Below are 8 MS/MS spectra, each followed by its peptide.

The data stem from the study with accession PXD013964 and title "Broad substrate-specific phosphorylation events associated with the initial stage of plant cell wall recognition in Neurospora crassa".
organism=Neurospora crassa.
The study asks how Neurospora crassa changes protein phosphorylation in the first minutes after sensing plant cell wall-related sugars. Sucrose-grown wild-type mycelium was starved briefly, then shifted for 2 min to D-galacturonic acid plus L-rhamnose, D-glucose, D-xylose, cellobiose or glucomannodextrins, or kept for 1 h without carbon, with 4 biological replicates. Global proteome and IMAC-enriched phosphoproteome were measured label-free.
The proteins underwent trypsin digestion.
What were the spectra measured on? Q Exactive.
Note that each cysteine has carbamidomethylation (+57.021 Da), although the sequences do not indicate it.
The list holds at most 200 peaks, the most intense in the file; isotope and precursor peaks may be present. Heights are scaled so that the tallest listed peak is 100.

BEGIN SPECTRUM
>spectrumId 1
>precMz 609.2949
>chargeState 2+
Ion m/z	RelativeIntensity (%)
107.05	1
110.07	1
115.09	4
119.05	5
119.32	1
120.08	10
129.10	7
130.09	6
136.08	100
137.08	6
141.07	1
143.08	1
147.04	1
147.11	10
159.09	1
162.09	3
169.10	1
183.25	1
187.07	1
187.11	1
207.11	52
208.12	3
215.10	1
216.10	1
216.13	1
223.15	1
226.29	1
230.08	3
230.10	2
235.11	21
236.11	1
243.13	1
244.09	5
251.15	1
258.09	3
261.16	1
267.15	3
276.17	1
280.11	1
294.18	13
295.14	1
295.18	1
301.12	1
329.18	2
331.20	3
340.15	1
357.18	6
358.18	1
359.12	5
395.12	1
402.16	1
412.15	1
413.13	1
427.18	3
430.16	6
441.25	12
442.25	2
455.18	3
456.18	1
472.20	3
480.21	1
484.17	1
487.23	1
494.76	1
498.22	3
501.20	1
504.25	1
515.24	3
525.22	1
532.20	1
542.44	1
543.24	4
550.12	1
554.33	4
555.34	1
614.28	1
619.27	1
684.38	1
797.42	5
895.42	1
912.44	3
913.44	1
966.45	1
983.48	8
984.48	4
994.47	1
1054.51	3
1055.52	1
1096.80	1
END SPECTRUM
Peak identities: 147.11 -> y1; 294.18 -> y2; 441.25 -> y3; 554.33 -> y4; 797.42 -> y6; 912.44 -> y7; 983.48 -> y8; 1054.51 -> y9; 235.11 -> b2; 129.10 -> y1-H2O; 130.09 -> y1-NH3; 276.17 -> y2-H2O; 895.42 -> y7-NH3; 966.45 -> y8-NH3; 207.11 -> a2; 115.09 -> internal-AA-CO; 143.08 -> internal-AA; 187.07 -> internal-AD; 216.10 -> internal-NE-CO; 230.08 -> internal-DN; 243.13 -> internal-EL; 244.09 -> internal-NE; 261.16 -> internal-LF; 267.15 -> internal-FF-CO; 295.14 -> internal-FF; 301.12 -> internal-ADN; 357.18 -> internal-NEL; 359.12 -> internal-DNE; 430.16 -> internal-ADNE; 472.20 -> internal-DNEL; 504.25 -> internal-NELF; 120.08 -> imm F; 136.08 -> imm Y; 137.08 -> imm Y isotope; 208.12 -> a2 isotope; 236.11 -> b2 isotope; 295.18 -> y2 isotope; 358.18 -> internal-NEL isotope; 442.25 -> y3 isotope; 555.34 -> y4 isotope; 913.44 -> y7 isotope
Peptide matches:
1) YAADNELFFK (prob. 99%)
Modifications: none | Chemical formula: C58H80N12O17 | Intensity explained: 82%

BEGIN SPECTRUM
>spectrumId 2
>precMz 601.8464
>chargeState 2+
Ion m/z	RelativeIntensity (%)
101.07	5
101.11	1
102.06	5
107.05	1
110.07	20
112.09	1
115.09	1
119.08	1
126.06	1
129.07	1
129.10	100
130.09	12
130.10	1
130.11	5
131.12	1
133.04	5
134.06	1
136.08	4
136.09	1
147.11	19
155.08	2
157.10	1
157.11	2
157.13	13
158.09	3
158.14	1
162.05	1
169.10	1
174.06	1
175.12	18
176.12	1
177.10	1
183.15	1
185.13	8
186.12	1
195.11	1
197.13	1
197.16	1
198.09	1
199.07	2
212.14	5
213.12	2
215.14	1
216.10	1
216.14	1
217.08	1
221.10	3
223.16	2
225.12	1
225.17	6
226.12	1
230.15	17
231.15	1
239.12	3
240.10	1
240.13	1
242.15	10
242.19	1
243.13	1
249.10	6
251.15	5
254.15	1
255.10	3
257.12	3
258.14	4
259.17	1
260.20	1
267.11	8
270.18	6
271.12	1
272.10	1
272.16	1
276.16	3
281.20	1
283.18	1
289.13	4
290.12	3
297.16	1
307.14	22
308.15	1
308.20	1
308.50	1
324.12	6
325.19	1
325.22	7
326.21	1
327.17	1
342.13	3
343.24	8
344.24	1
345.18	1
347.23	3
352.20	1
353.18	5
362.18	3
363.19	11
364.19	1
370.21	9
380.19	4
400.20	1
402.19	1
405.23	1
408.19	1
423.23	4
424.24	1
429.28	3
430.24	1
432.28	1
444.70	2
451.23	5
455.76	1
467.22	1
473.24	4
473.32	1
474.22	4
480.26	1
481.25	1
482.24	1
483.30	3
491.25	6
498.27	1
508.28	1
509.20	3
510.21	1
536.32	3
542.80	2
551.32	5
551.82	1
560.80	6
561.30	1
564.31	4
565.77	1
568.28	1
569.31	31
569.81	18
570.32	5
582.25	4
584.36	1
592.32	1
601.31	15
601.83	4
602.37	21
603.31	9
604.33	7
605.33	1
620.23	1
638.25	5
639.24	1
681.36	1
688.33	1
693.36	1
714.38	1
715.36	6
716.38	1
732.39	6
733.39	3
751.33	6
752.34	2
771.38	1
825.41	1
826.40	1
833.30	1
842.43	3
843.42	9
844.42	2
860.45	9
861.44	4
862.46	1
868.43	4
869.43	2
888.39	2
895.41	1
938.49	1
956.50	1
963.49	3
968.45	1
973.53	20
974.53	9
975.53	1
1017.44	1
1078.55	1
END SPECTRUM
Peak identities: 147.11 -> y1; 363.19 -> y3; 491.25 -> y4; 604.33 -> y5; 732.39 -> y6; 860.45 -> y7; 973.53 -> y8; 551.32 -> y9++; 230.15 -> b2; 343.24 -> b3; 129.10 -> y1-H2O; 130.09 -> y1-NH3; 258.14 -> y2-H2O; 345.18 -> y3-H2O; 473.24 -> y4-H2O; 474.22 -> y4-NH3; 714.38 -> y6-H2O; 715.36 -> y6-NH3; 842.43 -> y7-H2O; 843.42 -> y7-NH3; 956.50 -> y8-NH3; 542.80 -> y9-NH3++; 212.14 -> b2-H2O; 213.12 -> b2-NH3; 325.22 -> b3-H2O; 326.21 -> b3-NH3; 370.21 -> internal-LQQ; 483.30 -> internal-LQQL; 498.27 -> internal-QQLQ; 101.07 -> imm Q; 101.11 -> imm K; 102.06 -> imm E; 130.11 -> y1-H2O isotope; 231.15 -> b2 isotope; 344.24 -> b3 isotope; 364.19 -> y3 isotope; 551.82 -> y9++ isotope; 605.33 -> y5 isotope; 733.39 -> y6 isotope; 974.53 -> y8 isotope; 975.53 -> y8 2nd isotope
Peptide matches:
1) TKLQQLQSEK (prob. 90%)
Modifications: none | Chemical formula: C51H91N15O18 | Intensity explained: 42%

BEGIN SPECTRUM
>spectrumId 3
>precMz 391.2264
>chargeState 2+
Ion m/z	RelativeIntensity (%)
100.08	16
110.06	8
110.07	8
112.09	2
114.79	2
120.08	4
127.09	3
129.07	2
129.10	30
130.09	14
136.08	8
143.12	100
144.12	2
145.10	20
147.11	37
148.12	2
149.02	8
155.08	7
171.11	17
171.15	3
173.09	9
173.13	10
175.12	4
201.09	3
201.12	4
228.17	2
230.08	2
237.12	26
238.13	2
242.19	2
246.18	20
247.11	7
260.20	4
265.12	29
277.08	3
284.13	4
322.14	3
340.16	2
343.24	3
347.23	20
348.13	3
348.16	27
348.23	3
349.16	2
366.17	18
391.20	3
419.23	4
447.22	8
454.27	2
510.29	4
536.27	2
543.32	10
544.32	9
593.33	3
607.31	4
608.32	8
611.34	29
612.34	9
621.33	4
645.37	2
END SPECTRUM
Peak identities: 147.11 -> y1; 246.18 -> y2; 347.23 -> y3; 510.29 -> y4; 611.34 -> y5; 171.11 -> b2; 536.27 -> b5; 129.10 -> y1-H2O; 130.09 -> y1-NH3; 228.17 -> y2-H2O; 593.33 -> y5-H2O; 143.12 -> a2; 173.13 -> internal-VT-CO; 201.12 -> internal-VT; 237.12 -> internal-TY-CO; 247.11 -> internal-TY-H2O; 265.12 -> internal-TY; 348.16 -> internal-TYT-H2O; 366.17 -> internal-TYT; 136.08 -> imm Y; 144.12 -> a2 isotope; 148.12 -> y1 isotope; 238.13 -> internal-TY-CO isotope; 348.23 -> y3 isotope; 349.16 -> internal-TYT-H2O isotope; 612.34 -> y5 isotope
Peptide matches:
1) AVTYTVK (prob. 99%)
Modifications: none | Chemical formula: C36H60N8O11 | Intensity explained: 71%

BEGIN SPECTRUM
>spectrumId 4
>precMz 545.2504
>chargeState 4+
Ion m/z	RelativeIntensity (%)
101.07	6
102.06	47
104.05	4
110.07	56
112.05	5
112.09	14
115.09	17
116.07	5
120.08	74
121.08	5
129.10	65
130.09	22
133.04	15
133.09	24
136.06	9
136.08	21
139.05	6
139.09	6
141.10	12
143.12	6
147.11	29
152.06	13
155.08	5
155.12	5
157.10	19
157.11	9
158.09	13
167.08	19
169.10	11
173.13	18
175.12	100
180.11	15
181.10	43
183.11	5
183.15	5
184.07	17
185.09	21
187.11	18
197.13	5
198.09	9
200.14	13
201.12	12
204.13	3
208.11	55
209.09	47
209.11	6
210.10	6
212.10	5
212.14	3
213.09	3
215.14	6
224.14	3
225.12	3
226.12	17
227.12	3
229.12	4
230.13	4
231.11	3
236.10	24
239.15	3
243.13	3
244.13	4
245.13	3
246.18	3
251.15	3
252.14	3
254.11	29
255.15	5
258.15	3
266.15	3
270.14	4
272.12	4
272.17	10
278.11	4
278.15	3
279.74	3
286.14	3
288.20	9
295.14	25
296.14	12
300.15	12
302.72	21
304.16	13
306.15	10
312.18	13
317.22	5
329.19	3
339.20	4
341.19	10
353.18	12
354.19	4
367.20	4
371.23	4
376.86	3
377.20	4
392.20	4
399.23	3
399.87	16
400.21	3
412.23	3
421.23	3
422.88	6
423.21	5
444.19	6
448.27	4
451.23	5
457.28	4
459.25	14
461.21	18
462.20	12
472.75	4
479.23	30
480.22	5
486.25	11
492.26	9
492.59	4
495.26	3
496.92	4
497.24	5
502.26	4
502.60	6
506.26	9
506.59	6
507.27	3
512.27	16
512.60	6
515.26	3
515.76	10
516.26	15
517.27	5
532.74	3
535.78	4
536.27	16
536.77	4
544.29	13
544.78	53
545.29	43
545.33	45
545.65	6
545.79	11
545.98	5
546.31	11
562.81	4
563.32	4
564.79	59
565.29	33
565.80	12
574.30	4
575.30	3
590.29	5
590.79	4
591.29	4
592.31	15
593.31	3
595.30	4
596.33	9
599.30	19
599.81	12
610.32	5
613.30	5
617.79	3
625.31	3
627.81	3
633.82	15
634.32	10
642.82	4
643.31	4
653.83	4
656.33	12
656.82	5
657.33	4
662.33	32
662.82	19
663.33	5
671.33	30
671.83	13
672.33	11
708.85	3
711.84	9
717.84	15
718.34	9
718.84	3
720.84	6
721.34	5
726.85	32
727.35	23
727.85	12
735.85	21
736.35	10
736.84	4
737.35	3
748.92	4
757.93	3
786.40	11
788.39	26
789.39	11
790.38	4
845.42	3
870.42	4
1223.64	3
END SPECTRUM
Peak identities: 175.12 -> y1; 312.18 -> y2; 459.25 -> y3; 230.13 -> y3++; 590.29 -> y4; 231.11 -> y5+++; 788.39 -> y6; 472.75 -> y7++; 516.26 -> y8++; 564.79 -> y9++; 376.86 -> y9+++; 226.12 -> b2; 610.32 -> b6; 157.11 -> y1-H2O; 158.09 -> y1-NH3; 599.30 -> y10-H3PO4++; 642.82 -> y11-H3PO4++; 671.33 -> y12-H3PO4++; 735.85 -> y13-H3PO4++; 208.11 -> b2-H2O; 209.09 -> b2-NH3; 306.15 -> b3-NH3; 392.20 -> b4-H2O; 479.23 -> b5-H2O; 592.31 -> b6-H2O; 101.07 -> a1; 254.11 -> internal-PSS-H2O; 272.12 -> internal-PSS; 300.15 -> internal-IEG; 486.25 -> internal-RPTM; 102.06 -> imm E; 104.05 -> imm M; 110.07 -> imm H; 112.09 -> imm R-NH3; 120.08 -> imm F; 121.08 -> imm F isotope; 209.11 -> b2-H2O isotope; 210.10 -> b2-NH3 isotope; 227.12 -> b2 isotope; 377.20 -> y9+++ isotope; 565.29 -> y9++ isotope; 565.80 -> y9++ 2nd isotope; 591.29 -> y4 isotope; 593.31 -> b6-H2O isotope; 671.83 -> y12-H3PO4++ isotope; 672.33 -> y12-H3PO4++ 2nd isotope; 736.35 -> y13-H3PO4++ isotope; 789.39 -> y6 isotope
Peptide matches:
1) QPPSSIEGSS(ph)PSRPTMFHR (prob. 90%)
2) QPPSSIEGS(ph)SPSRPTMFHR (prob. 5%)
Modifications: phosphorylation on S10 | Chemical formula: C89H141N28O32PS | Intensity explained: 38%

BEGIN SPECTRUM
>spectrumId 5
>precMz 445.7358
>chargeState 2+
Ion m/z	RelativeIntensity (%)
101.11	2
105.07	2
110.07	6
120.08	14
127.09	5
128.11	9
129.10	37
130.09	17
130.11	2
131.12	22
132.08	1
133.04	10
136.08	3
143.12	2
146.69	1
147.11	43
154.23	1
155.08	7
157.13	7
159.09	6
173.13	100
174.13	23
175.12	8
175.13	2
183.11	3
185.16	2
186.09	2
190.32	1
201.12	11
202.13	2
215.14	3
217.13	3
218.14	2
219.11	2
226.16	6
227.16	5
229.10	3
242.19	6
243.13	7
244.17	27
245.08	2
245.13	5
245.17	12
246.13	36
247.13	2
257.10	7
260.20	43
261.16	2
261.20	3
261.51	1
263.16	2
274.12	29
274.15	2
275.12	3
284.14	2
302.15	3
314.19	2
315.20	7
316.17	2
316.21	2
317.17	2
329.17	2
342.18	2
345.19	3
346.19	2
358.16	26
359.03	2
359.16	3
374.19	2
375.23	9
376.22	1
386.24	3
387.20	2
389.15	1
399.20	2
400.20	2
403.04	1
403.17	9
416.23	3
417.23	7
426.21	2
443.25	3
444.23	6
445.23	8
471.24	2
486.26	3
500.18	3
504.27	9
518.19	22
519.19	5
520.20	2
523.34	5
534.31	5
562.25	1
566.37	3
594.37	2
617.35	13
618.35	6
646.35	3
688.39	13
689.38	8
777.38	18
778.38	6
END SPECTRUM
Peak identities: 147.11 -> y1; 260.20 -> y2; 375.23 -> y3; 504.27 -> y4; 617.35 -> y5; 777.38 -> y6; 274.12 -> b2; 129.10 -> y1-H2O; 130.09 -> y1-NH3; 242.19 -> y2-H2O; 486.26 -> y4-H2O; 246.13 -> a2; 358.16 -> internal-LED; 403.17 -> internal-CLE; 518.19 -> internal-CLED; 101.11 -> imm K; 133.04 -> imm C(cam); 130.11 -> y1-H2O isotope; 247.13 -> a2 isotope; 261.20 -> y2 isotope; 275.12 -> b2 isotope; 359.16 -> internal-LED isotope; 618.35 -> y5 isotope; 778.38 -> y6 isotope
Peptide matches:
1) ICLEDIK (prob. 99%)
Modifications: only the fixed ones | Chemical formula: C38H67N9O13S | Intensity explained: 43%

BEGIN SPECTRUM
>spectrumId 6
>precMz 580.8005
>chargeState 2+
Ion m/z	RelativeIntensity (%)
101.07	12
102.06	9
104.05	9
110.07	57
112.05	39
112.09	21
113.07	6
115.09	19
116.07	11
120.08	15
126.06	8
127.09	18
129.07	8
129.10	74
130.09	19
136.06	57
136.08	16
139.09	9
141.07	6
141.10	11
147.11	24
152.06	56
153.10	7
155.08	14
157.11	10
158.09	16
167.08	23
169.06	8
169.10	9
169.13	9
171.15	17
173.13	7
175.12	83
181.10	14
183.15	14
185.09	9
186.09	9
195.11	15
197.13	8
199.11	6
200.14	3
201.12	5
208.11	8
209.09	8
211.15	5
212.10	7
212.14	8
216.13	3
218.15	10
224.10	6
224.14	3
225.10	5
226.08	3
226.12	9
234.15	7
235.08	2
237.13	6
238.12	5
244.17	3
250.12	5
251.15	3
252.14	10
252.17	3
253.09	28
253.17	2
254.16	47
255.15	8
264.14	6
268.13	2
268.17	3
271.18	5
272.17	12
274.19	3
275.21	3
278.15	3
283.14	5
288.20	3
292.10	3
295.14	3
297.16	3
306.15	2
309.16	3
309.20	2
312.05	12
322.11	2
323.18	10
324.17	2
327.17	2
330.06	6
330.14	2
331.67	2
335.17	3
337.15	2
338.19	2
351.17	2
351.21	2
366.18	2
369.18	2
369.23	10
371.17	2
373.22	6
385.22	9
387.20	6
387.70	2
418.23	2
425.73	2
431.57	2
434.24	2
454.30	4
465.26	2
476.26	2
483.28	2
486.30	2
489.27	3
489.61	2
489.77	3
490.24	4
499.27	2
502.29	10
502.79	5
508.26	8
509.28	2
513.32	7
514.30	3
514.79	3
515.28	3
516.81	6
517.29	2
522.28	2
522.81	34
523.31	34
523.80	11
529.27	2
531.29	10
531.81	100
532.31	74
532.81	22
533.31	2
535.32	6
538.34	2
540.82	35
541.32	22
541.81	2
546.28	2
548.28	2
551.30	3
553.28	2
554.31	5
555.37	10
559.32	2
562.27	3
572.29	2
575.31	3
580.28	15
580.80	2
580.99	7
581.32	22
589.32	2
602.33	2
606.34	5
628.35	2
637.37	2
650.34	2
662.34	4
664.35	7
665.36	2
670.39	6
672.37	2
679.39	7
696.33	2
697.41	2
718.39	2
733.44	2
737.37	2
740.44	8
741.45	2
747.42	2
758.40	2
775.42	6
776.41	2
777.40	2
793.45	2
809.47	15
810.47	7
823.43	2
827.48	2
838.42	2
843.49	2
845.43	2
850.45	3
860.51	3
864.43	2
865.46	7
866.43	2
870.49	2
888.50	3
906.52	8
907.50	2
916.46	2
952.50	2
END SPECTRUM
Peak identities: 175.12 -> y1; 288.20 -> y2; 740.44 -> y7; 254.16 -> b2; 157.11 -> y1-H2O; 158.09 -> y1-NH3; 271.18 -> y2-NH3; 538.34 -> y5-NH3; 809.47 -> y8-H3PO4; 906.52 -> y9-H3PO4; 237.13 -> b2-NH3; 323.18 -> b3-H3PO4; 508.26 -> b5-H3PO4; 662.34 -> b7-H3PO4; 331.67 -> b7-H3PO4++; 775.42 -> b8-H3PO4; 531.81 -> p-H3PO4++; 572.29 -> p-NH3++; 580.80 -> p++; 268.17 -> internal-PGL; 283.14 -> internal-GQP; 101.07 -> imm Q; 112.09 -> imm R-NH3; 532.31 -> p-H3PO4++ isotope; 532.81 -> p-H3PO4++ 2nd isotope; 533.31 -> p-H3PO4++ 3rd isotope; 741.45 -> y7 isotope; 810.47 -> y8-H3PO4 isotope
Peptide matches:
1) RPS(ph)GQPGLIR (prob. 99%)
Modifications: phosphorylation on S3 | Chemical formula: C46H82N17O16P | Intensity explained: 27%

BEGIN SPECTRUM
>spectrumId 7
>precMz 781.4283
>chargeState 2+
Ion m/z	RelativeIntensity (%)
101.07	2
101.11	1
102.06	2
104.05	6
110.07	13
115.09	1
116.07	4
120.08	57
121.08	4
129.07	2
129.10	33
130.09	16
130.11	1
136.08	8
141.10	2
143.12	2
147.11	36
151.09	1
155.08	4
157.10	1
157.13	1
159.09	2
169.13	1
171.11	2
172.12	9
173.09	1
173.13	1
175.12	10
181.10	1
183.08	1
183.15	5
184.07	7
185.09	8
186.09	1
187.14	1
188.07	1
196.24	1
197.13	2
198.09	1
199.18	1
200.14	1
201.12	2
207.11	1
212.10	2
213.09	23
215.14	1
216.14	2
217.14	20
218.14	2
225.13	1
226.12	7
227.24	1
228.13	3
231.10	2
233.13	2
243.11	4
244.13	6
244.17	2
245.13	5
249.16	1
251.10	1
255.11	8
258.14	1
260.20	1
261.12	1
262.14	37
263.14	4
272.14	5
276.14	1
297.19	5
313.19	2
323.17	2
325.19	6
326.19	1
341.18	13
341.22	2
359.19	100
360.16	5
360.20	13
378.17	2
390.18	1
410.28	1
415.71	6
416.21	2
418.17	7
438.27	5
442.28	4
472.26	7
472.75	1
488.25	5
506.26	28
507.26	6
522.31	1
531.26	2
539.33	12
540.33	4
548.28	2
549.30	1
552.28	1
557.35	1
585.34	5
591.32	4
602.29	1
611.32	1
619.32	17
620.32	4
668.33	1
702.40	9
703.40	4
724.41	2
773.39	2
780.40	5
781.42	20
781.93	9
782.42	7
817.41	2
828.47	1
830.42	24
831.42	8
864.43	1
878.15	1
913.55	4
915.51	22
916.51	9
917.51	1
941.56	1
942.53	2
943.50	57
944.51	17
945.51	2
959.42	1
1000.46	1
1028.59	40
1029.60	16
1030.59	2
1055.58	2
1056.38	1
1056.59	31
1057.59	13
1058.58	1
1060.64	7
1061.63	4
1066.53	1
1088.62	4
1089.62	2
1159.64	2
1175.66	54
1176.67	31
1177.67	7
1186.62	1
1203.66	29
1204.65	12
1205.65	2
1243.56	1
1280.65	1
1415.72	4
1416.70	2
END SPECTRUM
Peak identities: 147.11 -> y1; 262.14 -> y2; 359.19 -> y3; 506.26 -> y4; 272.14 -> b2; 548.28 -> b4; 619.32 -> b5; 773.39 -> b7; 830.42 -> b8; 415.71 -> b8++; 943.50 -> b9; 472.26 -> b9++; 1056.59 -> b10; 1203.66 -> b11; 129.10 -> y1-H2O; 130.09 -> y1-NH3; 244.13 -> y2-H2O; 341.18 -> y3-H2O; 488.25 -> y4-H2O; 828.47 -> y8-H2O; 255.11 -> b2-NH3; 418.17 -> b3-NH3; 531.26 -> b4-NH3; 602.29 -> b5-NH3; 1186.62 -> b11-NH3; 591.32 -> a5; 915.51 -> a9; 1028.59 -> a10; 1175.66 -> a11; 781.42 -> p++; 143.12 -> internal-GL-CO; 155.08 -> internal-PG; 171.11 -> internal-GL; 185.09 -> internal-PD-CO; 212.10 -> internal-PGG; 213.09 -> internal-PD; 226.12 -> internal-APG; 228.13 -> internal-GGL; 245.13 -> internal-FP; 325.19 -> internal-PGGL; 341.22 -> internal-GGLI; 360.16 -> internal-FPD; 438.27 -> internal-PGGLI; 585.34 -> internal-PGGLIF; 101.11 -> imm K; 120.08 -> imm F; 136.08 -> imm Y; 121.08 -> imm F isotope; 130.11 -> y1-H2O isotope; 263.14 -> y2 isotope; 326.19 -> internal-PGGL isotope; 360.20 -> y3 isotope; 416.21 -> b8++ isotope; 472.75 -> b9++ isotope; 507.26 -> y4 isotope; 620.32 -> b5 isotope; 781.93 -> p++ isotope; 782.42 -> p++ 2nd isotope; 831.42 -> b8 isotope; 916.51 -> a9 isotope; 917.51 -> a9 2nd isotope; 944.51 -> b9 isotope; 945.51 -> b9 2nd isotope; 1029.60 -> a10 isotope; 1057.59 -> b10 isotope; 1176.67 -> a11 isotope; 1177.67 -> a11 2nd isotope; 1204.65 -> b11 isotope; 1205.65 -> b11 2nd isotope
Peptide matches:
1) DRYLAPGGLIFPDK (prob. 90%)
Modifications: none | Chemical formula: C73H112N18O20 | Intensity explained: 80%

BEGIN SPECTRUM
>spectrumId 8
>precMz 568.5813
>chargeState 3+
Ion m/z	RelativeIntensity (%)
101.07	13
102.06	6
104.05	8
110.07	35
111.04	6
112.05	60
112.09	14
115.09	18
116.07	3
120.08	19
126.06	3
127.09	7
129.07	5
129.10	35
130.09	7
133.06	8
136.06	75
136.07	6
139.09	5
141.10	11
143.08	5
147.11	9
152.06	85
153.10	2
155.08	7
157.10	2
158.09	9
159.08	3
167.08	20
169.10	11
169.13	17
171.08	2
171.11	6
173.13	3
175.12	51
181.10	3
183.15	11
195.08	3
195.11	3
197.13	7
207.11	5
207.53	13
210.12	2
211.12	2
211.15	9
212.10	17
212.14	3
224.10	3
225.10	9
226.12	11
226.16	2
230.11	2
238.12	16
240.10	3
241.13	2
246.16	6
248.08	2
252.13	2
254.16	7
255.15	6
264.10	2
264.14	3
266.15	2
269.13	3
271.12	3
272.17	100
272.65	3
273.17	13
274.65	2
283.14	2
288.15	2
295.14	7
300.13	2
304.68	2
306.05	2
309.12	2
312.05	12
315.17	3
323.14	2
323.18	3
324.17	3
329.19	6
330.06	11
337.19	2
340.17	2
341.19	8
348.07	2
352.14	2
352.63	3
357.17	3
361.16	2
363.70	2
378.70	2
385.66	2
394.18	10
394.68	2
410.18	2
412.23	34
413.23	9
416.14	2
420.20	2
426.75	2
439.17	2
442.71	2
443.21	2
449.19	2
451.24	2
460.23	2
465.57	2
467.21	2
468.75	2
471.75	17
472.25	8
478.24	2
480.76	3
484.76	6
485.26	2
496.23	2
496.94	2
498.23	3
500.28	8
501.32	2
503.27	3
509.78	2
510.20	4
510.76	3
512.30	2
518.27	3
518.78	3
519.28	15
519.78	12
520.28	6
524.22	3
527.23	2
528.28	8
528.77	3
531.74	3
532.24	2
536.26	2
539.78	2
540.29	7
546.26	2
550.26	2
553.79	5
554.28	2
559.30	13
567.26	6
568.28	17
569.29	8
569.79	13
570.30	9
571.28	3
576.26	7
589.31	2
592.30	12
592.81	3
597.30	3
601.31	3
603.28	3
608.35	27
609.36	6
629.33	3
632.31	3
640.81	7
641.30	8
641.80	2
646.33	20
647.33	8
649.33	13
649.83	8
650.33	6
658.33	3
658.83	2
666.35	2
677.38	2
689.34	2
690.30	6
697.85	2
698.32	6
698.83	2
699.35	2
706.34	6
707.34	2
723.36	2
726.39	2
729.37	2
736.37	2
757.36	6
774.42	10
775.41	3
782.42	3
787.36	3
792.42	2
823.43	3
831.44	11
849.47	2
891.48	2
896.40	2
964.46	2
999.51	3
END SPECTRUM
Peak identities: 175.12 -> y1; 272.17 -> y2; 439.17 -> y3; 510.20 -> y4; 706.34 -> y6; 211.15 -> b2; 540.29 -> b6; 158.09 -> y1-NH3; 254.16 -> y2-H2O; 255.15 -> y2-NH3; 341.19 -> y3-H3PO4; 412.23 -> y4-H3PO4; 608.35 -> y6-H3PO4; 304.68 -> y6-H3PO4++; 698.32 -> y14-H3PO4++; 183.15 -> a2; 269.13 -> internal-PNG; 340.17 -> internal-PNGA; 110.07 -> imm H; 112.09 -> imm R-NH3; 273.17 -> y2 isotope; 413.23 -> y4-H3PO4 isotope; 609.36 -> y6-H3PO4 isotope; 707.34 -> y6 isotope
Peptide matches:
1) LPNGASHGPS(ph)PVAS(ph)PR (prob. 85%)
2) LPNGAS(ph)HGPSPVAS(ph)PR (prob. 5%)
Modifications: phosphorylation on S10 and phosphorylation on S14 | Chemical formula: C66H108N22O27P2 | Intensity explained: 25%